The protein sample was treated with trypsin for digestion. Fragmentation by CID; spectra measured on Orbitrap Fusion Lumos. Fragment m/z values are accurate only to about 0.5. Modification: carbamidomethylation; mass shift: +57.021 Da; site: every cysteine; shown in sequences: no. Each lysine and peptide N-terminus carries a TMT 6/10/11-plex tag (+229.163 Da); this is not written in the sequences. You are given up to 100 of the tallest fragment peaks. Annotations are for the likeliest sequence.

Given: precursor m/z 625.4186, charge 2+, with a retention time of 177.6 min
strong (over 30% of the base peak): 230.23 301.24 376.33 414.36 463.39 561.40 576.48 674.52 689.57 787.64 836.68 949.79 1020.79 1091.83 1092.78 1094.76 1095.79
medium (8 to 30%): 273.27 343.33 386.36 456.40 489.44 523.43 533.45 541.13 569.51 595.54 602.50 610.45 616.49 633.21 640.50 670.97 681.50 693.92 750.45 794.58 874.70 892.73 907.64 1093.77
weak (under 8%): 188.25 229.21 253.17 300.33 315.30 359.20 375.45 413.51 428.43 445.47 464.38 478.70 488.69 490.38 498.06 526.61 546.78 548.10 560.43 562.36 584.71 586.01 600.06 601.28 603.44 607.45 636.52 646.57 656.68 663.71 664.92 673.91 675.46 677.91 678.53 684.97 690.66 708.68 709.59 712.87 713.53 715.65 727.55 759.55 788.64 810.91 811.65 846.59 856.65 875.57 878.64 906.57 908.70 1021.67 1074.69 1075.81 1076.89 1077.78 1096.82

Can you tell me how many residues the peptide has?
Residue count: 7.

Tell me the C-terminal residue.
Residue: lysine (K).

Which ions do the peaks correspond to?
y1 = 376.33 | y2 = 463.39 | y3 = 576.48 | y4 = 689.57 | y5 = 836.68 | y6 = 949.79 | b1 = 301.24 | b2 = 414.36 | b3 = 561.40 | b4 = 674.52 | b5 = 787.64 | b6 = 874.70 | y2-H2O = 445.47 | b6-H2O = 856.65 | a1 = 273.27 | a2 = 386.36 | a3 = 533.45 | a4 = 646.57 | p-H2O 2+ = 616.49 | y2 isotope = 464.38 | b3 isotope = 562.36 | b4 isotope = 675.46 | y4 isotope = 690.66 | b5 isotope = 788.64 | b6 isotope = 875.57

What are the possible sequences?
ALFLLSK
Match confidence: 99%
Alternatives: none

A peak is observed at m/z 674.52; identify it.
What appears at m/z 674.52 is b4, namely the first 4 residues (ALFL), charge 1+.

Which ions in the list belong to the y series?
y1, y2, y3, y4, y5 and y6.